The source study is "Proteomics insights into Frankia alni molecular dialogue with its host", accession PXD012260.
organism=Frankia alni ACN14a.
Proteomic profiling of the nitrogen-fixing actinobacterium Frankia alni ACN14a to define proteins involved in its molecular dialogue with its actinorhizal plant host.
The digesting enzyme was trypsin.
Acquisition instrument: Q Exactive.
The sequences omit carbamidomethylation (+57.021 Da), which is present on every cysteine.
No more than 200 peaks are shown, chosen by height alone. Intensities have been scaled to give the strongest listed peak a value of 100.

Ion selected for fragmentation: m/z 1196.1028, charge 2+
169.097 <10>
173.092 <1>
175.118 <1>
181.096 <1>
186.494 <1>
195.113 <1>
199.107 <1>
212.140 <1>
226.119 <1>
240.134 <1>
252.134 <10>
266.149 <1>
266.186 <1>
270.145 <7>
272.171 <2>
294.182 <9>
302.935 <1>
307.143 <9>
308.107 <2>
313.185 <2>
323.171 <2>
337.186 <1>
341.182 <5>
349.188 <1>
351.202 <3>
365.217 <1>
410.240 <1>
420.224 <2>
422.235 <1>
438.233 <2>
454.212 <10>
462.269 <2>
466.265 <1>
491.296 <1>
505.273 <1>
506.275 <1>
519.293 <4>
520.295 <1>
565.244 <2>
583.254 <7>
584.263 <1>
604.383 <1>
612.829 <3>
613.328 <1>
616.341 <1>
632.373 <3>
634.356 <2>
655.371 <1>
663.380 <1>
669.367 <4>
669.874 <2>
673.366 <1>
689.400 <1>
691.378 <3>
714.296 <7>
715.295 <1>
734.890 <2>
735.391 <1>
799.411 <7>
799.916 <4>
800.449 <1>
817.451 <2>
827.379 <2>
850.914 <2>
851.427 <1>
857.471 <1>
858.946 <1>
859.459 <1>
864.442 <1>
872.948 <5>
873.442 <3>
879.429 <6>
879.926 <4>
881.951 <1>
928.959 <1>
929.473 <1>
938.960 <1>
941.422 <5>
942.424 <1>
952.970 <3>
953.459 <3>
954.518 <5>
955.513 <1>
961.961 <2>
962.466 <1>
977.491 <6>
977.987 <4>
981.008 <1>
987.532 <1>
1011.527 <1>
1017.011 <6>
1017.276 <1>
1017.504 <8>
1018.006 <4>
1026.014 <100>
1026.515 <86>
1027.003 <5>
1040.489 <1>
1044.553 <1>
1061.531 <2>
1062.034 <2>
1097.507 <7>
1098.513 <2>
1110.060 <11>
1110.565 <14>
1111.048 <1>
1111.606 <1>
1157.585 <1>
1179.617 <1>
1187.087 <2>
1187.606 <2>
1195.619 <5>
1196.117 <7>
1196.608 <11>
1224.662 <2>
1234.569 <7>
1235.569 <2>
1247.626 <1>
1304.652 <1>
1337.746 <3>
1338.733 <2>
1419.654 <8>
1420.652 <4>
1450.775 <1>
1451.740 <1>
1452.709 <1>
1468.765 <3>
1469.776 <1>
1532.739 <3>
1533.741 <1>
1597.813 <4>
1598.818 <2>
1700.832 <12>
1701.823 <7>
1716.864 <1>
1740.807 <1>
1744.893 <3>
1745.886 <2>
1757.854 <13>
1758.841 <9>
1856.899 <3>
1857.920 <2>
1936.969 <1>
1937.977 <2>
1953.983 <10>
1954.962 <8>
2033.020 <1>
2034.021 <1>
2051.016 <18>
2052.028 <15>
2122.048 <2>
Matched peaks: 307.143 (y2 +CK), 454.212 (y3 +F), 583.254 (y4 +E), 714.296 (y5 +M), 827.379 (y6 +I), 941.422 (y7 +N), 1040.489 (y8 +V), 1097.507 (y9 +G), 1234.569 (y10 +H), 1419.654 (y12 +GQ), 1532.739 (y13 +L), 1700.832 (y15 +PA), 850.914 (y15++), 1757.854 (y16 +G), 879.429 (y16++), 1856.899 (y17 +V), 928.959 (y17++), 1953.983 (y18 +P), 977.491 (y18++), 2051.016 (y19 +P), 1026.014 (y19++), 2122.048 (y20 +A), 1061.531 (y20++), 1110.060 (y21++ +P), 173.092 (b2 +AT), 270.145 (b3 +P), 341.182 (b4 +A), 438.233 (b5 +P), 634.356 (b7 +PV), 691.378 (b8 +G), 859.459 (b10 +PA), 1450.775 (b16), 565.244 (y4-H2O), 1740.807 (y16-NH3), 2033.020 (y19-H2O), 1017.011 (y19-H2O++), 252.134 (b3-H2O), 323.171 (b4-H2O), 420.224 (b5-H2O), 616.341 (b7-H2O), 673.366 (b8-H2O), 313.185 (a4), 410.240 (a5), 663.380 (a8), 1187.087 (parent-H2O++), 169.097 (PA internal), 181.096 (TP-H2O internal), 195.113 (PP internal), 199.107 (TP internal), 226.119 (GPA internal), 266.149 (PAP internal), 294.182 (PPV internal), 308.107 (FC internal), 351.202 (PPVG internal), 365.217 (APPV internal), 462.269 (PAPPV internal), 519.293 (PAPPVG internal), 520.295 (PAPPVG internal 13C), 715.295 (y5 13C), 879.926 (y16++ 13C), 942.424 (y7 13C), 977.987 (y18++ 13C), 1017.504 (y19-H2O++ 13C), 1018.006 (y19-H2O++ 13C2), 1026.515 (y19++ 13C), 1062.034 (y20++ 13C), 1098.513 (y9 13C), 1110.565 (y21++ 13C), 1235.569 (y10 13C), 1420.652 (y12 13C), 1533.741 (y13 13C), 1701.823 (y15 13C), 2034.021 (y19-H2O 13C), 2052.028 (y19 13C)
Hits:
1. ATPAPPVGPALGQHGVNIMEFCK (confidence 99%)
PTMs: only the fixed ones; Chemical formula: C106H167N29O30S2; Precursor mass error: +1.5 ppm; Intensity explained: 76%; Backbone bonds with an ion: 18 of 22; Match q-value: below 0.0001; Protein match: Large ribosomal subunit protein uL11 (rplK, Q0RRT6); Protein positions: 21-43; Precursor neutral mass: 2390.191 Da